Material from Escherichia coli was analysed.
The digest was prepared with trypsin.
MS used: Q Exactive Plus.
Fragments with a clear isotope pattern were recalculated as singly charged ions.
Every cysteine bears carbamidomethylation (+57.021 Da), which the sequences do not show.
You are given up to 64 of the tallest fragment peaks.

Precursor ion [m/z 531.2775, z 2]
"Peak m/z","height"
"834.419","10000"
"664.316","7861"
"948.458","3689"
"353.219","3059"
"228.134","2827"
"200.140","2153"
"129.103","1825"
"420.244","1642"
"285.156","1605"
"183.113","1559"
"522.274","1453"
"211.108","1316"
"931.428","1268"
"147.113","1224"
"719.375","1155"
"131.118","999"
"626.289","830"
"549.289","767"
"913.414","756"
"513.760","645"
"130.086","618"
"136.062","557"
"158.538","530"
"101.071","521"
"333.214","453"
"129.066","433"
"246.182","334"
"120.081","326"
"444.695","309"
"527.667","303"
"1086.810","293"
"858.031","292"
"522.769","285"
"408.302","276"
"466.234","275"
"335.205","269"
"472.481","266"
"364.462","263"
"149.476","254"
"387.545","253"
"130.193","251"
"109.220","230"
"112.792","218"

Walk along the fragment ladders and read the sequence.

A precursor at m/z 531.2775 with charge 2+ means a neutral mass of 1060.540 Da.

Here is the y series, read from the C-terminus and starting from water plus a proton (19.018):
y1 147.113: +128.095 = K
y2 246.182: +99.069 = V
y3 333.214: +87.032 = S
y4 420.244: +87.030 = S
y5 549.289: +129.045 = E
y6 664.316: +115.027 = D
y8 834.419: +170.103 = a gap consistent with A + V, or G + L/I
y9 948.458: +114.039 = N
Going from the last y ion to the whole peptide (MH+): 113.09 = L/I

b series, reading in from the N-terminus, initial value a proton (1.007):
b2 228.134: +227.127 = a gap consistent with A + R, or L/I + N, or Q + V
b3 285.156: +57.022 = G

Across the two ladders, b 285.156 to the complement of y 664.316: 113.08 = L/I

LNGIDESSVK is the matched peptide, and its calculated mass is 1060.540 Da. Note that the steps do not separate L from I.

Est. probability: 0.99
Peak assignments:
- 129.103: y1-18
- 130.086: y1-17
- 147.113: y1
- 200.140: a2
- 211.108: b2-17
- 228.134: b2
- 246.182: y2
- 285.156: b3
- 333.214: y3
- 420.244: y4
- 522.274: precursor-18^2
- 522.769: precursor-17^2
- 549.289: y5
- 664.316: y6
- 834.419: y8
- 948.458: y9